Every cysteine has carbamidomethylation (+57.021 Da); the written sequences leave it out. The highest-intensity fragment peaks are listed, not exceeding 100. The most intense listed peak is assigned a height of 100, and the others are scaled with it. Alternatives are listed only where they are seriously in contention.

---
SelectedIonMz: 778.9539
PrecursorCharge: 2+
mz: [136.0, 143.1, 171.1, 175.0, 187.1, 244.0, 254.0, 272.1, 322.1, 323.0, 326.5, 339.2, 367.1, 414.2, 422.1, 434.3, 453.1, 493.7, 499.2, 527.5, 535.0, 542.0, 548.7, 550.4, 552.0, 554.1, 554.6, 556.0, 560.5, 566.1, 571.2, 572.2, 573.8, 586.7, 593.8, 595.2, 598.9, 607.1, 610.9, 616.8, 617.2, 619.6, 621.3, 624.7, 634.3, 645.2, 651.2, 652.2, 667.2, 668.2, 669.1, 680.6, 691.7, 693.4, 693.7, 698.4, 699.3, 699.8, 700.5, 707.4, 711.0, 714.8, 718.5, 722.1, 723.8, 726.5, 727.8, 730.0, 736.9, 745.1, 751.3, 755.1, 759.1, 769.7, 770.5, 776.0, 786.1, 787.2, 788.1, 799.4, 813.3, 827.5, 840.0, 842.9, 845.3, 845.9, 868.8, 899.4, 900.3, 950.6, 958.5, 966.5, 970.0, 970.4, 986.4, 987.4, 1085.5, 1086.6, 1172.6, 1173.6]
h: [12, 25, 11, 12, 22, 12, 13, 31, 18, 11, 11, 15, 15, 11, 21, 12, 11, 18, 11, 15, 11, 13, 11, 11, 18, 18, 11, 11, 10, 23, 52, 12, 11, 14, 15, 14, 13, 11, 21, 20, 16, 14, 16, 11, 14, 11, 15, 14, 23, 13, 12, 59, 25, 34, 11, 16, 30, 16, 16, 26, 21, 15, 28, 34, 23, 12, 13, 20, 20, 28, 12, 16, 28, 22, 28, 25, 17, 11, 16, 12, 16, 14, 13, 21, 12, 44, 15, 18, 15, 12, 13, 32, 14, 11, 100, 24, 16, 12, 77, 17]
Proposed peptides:
1) AVTLSVSTVKPLGER, 99%
Calculated monoisotopic mass: 1555.8934 Da
Error: -0.1 ppm
Bond coverage: 8 of 14
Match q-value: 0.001
From protein: Co-chaperonin GroES (groES, Q10WQ5)
Location: 3-17
Specificity: one end was not made by the enzyme
Stretches of unproven order: A1-V2, T8-V9, K10-E14
Peak annotations:
175.0,y1
699.3,y6
899.4,y8
986.4,y9
1085.5,y10
1172.6,y11
586.7,y11^2
693.7,y13^2
171.1,b2
272.1,b3
554.1,y5-NH3
254.0,b3-H2O
367.1,b4-H2O
143.1,a2
244.0,a3
493.7,y9^2 or b10^2
571.2,y5 or b6
987.4,y9 isotope
1086.6,y10 isotope
1173.6,y11 isotope

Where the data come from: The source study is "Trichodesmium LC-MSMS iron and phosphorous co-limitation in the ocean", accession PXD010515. Derived from Trichodesmium erythraeum IMS101. The sample: strain: IMS101. Digestion of the proteins employed trypsin. Acquisition instrument: Orbitrap Fusion. The fragment scans are low resolution (about ±0.5 m/z).